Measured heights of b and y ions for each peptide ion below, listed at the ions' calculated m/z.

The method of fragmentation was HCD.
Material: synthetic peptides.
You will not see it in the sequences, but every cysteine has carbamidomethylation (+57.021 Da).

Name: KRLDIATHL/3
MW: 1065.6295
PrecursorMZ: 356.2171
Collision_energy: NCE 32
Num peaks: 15
132.102 171 y1
199.647 29 b3++
221.126 29 y4++
257.161 86 b4++
269.161 999 y2
285.203 57 b2
370.208 342 y3
398.287 86 b3
441.246 457 y4
469.775 86 y8++
513.314 371 b4
554.330 71 y5
626.398 71 b5
697.436 71 b6
798.483 29 b7

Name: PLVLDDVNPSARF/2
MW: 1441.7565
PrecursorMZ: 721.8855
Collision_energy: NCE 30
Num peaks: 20
166.086 20 y1
211.144 999 b2
310.213 579 b3
322.187 20 y2
393.224 20 y3
423.297 90 b4
480.257 20 y4
538.324 90 b5
577.309 300 y5
639.346 20 b12++
653.350 80 b6
691.352 230 y6
752.419 30 b7
790.421 200 y7
866.462 30 b8
905.448 220 y8
1020.474 420 y9
1133.559 559 y10
1232.627 410 y11
1345.711 70 y12

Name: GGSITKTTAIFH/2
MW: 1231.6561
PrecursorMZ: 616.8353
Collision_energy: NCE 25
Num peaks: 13
156.077 999 y1
303.145 473 y2
416.214 158 b5
459.756 105 y8++
516.298 53 y9++
559.814 105 y10++
588.314 105 y5
645.357 53 b7
689.362 210 y6
817.457 210 y7
918.504 210 y8
930.525 263 b10
1077.594 368 b11

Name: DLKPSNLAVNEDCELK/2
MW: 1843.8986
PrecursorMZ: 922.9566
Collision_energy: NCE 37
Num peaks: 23
147.113 430 y1
229.118 100 b2
260.197 559 y2
357.213 60 b3
389.239 130 y3
454.266 90 b4
541.298 60 b5
549.270 759 y4
655.341 30 b6
664.297 480 y5
768.425 70 b7
793.340 340 y6
808.901 60 y14++
839.462 100 b8
907.383 999 y7
938.531 50 b9
1006.451 559 y8
1077.488 629 y9
1190.572 150 y10
1296.643 40 b12
1304.615 120 y11
1391.647 120 y12
1488.700 549 y13

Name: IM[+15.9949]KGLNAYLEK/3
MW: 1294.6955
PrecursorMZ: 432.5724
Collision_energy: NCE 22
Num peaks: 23
147.113 110 y1
261.127 30 b2
276.155 50 y2
276.655 40 y4++
280.167 20 b5++
312.174 30 y5++
337.189 30 b6++
369.195 30 y6++
372.707 50 b7++
389.239 210 y3
446.243 30 b4
454.248 60 y8++
510.781 40 b9++
518.295 220 y9++
552.303 290 y4
559.327 70 b5
575.302 40 b10++
591.813 999 y10++
623.340 210 y5
673.370 20 b6
737.383 60 y6
744.407 30 b7
907.488 70 y8

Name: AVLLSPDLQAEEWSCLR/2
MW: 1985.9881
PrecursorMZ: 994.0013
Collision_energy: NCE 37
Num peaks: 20
171.113 999 b2
175.119 200 y1
284.197 889 b3
288.203 70 y2
397.281 60 b4
448.234 80 y3
484.313 30 b5
535.266 190 y4
721.345 310 y5
752.348 20 y12++
850.388 240 y6
852.406 20 y14++
979.430 180 y7
1050.467 340 y8
1178.526 180 y9
1291.610 310 y10
1406.637 90 y11
1503.690 490 y12
1590.722 200 y13
1703.806 40 y14